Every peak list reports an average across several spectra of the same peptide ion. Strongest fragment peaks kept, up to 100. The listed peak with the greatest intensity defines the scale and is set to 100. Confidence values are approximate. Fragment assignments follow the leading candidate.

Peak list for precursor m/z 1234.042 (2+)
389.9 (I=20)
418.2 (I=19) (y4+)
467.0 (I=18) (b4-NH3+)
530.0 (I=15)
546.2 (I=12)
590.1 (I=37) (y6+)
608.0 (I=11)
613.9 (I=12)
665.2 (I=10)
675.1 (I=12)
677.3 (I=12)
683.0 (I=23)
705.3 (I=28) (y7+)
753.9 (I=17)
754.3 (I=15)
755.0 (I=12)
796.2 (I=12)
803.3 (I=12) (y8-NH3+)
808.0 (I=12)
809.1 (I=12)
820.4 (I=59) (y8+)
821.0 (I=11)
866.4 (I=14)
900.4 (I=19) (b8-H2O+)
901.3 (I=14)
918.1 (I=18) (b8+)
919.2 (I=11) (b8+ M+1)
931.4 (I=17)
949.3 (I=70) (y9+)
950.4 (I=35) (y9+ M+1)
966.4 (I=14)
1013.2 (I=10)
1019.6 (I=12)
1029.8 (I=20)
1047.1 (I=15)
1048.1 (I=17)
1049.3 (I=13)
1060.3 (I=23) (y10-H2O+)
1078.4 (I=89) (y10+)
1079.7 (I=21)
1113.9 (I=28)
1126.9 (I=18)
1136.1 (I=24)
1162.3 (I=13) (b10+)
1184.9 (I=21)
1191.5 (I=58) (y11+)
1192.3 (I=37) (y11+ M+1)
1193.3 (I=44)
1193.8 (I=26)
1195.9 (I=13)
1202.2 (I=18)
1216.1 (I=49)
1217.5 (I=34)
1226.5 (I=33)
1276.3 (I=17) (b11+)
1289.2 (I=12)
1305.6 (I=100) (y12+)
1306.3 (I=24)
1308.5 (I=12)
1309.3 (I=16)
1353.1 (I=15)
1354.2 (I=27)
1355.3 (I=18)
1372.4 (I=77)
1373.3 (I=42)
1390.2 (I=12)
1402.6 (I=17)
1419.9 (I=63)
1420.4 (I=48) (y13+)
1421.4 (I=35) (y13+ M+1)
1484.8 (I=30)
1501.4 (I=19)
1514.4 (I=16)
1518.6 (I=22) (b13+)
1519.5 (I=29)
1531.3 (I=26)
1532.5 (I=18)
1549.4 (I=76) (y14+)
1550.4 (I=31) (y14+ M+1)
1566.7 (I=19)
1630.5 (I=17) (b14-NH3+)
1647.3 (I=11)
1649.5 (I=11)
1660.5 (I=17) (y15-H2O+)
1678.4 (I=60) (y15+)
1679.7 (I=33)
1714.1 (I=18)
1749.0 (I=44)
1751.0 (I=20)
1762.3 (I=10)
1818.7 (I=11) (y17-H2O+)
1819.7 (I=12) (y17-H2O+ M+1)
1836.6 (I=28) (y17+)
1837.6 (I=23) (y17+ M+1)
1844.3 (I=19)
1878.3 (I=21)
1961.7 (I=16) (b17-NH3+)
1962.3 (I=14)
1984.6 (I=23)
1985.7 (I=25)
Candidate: QILEM[Oxidation]SAEEDNLEEDDTAVSGR - 99%
Mods: oxidation on M5 | Explained intensity: 42% | Cleavages seen: 12 of 21

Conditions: The sample derives from Rattus norvegicus. Method used for fragmentation: CID. Fragment tolerance: 0.5 m/z.